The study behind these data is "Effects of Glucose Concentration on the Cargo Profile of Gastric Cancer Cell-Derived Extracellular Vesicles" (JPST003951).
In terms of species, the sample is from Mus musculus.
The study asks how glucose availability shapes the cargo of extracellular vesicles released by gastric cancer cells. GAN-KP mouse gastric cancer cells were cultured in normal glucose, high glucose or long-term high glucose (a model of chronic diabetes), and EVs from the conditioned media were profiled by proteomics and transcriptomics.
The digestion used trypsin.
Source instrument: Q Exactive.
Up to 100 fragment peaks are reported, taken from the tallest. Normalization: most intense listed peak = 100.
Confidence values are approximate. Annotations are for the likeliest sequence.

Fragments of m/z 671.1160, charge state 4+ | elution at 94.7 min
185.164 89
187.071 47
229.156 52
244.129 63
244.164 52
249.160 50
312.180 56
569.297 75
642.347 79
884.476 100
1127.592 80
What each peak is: 312.180 is y2 +HR, 569.297 is y4 +AW, 884.476 is y7 +TTL, 1127.592 is y10 +ATA, 642.347 is y12²⁺ +GV, 187.071 is internal AD, 244.129 is internal VSG
Rank 1: QMGWALADLLLVSGVATATTLAWHR
Confidence: weak, 60%